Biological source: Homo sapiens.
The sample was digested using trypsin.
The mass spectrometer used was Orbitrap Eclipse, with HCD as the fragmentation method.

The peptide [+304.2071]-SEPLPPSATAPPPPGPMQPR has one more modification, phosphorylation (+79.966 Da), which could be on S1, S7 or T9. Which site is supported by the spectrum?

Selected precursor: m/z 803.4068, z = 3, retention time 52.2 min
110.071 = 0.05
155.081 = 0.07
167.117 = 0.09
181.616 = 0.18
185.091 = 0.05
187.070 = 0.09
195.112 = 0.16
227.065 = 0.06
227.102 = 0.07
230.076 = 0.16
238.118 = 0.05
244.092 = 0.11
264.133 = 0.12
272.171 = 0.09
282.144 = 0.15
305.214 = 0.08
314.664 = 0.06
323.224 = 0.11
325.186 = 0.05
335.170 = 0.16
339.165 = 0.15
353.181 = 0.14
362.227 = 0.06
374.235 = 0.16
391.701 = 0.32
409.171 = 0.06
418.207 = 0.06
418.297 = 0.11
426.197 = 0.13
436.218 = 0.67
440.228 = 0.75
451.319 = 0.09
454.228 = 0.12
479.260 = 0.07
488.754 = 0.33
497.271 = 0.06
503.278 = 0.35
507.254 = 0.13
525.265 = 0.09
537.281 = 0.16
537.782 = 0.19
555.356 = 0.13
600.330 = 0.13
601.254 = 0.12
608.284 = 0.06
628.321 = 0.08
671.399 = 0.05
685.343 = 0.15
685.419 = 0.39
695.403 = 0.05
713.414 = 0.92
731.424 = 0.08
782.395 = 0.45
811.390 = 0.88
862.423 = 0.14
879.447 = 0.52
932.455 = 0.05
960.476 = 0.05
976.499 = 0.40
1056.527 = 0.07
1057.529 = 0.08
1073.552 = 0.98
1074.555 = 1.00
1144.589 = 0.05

S1 carries the modification: [+304.2071]-S[+79.9663]EPLPPSATAPPPPGPMQPR. A fit to b2 at 601.254 and b4 at 811.390 is obtained with S1 and not with S7. Modification at S1 explains b2 at 601.254 and b4 at 811.390; modification at T9 does not.

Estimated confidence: 99%
Peak identities: 272.171: y2; 628.321: y5; 314.664: y5^2; 685.343: y6; 782.395: y7; 391.701: y7^2; 879.447: y8; 440.228: y8^2; 976.499: y9; 488.754: y9^2; 1073.552: y10; 537.281: y10^2; 1144.589: y11; 601.254: b2; 811.390: b4; 862.423: y8-NH3; 1056.527: y10-NH3; 960.476: y19-NH3^2; 503.278: b2-H3PO4; 600.330: b3-H3PO4; 713.414: b4-H3PO4; 155.081: internal-PG; 167.117: internal-PP-CO; 185.091: internal-PS; 195.112: internal-PP; 227.102: internal-EP; 264.133: internal-PPS-H2O; 282.144: internal-PPS; 353.181: internal-PPSA; 454.228: internal-PPSAT; 525.265: internal-PPSATA; 608.284: internal-PPGPMQ; 305.214: whole tag; 537.782: y10^2 iso1; 1057.529: y10-NH3 iso1; 1074.555: y10 iso1